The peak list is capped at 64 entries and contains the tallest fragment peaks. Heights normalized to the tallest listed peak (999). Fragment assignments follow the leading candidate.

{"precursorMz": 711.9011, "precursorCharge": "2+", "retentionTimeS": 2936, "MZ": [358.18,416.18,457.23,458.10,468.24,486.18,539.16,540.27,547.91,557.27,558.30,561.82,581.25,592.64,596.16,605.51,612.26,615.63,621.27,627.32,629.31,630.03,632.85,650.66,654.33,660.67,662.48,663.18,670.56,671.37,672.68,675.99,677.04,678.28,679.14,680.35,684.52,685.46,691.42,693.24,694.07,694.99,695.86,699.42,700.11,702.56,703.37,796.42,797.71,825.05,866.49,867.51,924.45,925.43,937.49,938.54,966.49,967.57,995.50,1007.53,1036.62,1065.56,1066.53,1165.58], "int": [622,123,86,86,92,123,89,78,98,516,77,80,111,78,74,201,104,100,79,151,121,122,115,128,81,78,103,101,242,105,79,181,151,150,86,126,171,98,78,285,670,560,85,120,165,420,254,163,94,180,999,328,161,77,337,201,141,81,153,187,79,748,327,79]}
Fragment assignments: y4 (358.18), y5 (457.23), y7 (627.32), y10 (866.49), y11 (937.49), y12 (1036.62), y13 (1165.58), y14(2+) (632.85), b5 (486.18), b6 (557.27), b7 (654.33), b9 (796.42), b11 (966.49), b12 (1065.56), b5-H2O (468.24), b6-H2O (539.16), parent-H2O(2+) (702.56), b6 isotope (558.30), y10 isotope (867.51), y11 isotope (938.54), b11 isotope (967.57), b12 isotope (1066.53)
Possible sequences:
1) SAVEVAPAAGLVPGGK (confident, 99%)
Mods: none | Chemical formula: C63H107N17O20 | Calculated mass: 1421.7878 Da | Error: -0.1 ppm | Share of listed intensity explained: 48% | Backbone bonds with an ion: 9 of 15

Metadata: For digestion, trypsin was used. The spectra were recorded with CID fragmentation. Expect fragment mass errors of up to 0.5 m/z.